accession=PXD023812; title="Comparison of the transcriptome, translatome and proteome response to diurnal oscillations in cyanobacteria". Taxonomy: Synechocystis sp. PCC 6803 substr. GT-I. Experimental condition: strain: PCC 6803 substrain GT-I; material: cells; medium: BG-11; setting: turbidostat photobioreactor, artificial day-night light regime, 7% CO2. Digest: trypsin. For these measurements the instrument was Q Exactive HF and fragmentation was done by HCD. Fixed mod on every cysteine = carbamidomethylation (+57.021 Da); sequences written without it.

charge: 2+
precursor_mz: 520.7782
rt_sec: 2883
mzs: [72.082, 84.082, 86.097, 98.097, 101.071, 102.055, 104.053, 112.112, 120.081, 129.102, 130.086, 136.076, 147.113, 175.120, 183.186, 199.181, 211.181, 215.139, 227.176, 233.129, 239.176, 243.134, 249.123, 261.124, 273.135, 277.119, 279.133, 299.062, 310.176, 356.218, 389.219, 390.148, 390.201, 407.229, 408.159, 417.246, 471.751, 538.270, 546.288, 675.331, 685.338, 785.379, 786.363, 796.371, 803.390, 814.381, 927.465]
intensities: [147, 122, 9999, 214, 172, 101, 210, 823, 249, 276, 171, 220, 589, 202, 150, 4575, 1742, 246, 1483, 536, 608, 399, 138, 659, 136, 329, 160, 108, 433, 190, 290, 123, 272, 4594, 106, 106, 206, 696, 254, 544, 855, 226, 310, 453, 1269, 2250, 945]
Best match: ILEFMPYK
ID confidence: firm
Not ruled out: n/a
Modified residues: none; Mass error: +0.6 ppm; From protein: Large ribosomal subunit protein uL22 (rplV, P73315); Position in protein: 42-49; Precursor neutral mass: 1039.542 Da; Specificity: one end was not made by the enzyme; Residues the ladder does not order: none
Assignments: 147.113 is y1+, 310.176 is y2+, 407.229 is y3+, 538.270 is y4+, 685.338 is y5+, 814.381 is y6+, 927.465 is y7+, 227.176 is b2+, 356.218 is b3+, 129.102 is y1-H2O+, 130.086 is y1-NH3+, 389.219 is y3-H2O+, 390.201 is y3-NH3+, 261.124 is y4-NH3++, 796.371 is y6-H2O+, 199.181 is a2+, 215.139 is int LE-CO, 243.134 is int LE, 249.123 is int EF-CO, 277.119 is int EF, 390.148 is int EFM-H2O, 408.159 is int EFM, 84.082 is imm K-NH3, 86.097 is imm L/I, 102.055 is imm E, 104.053 is imm M, 120.081 is imm F, 136.076 is imm Y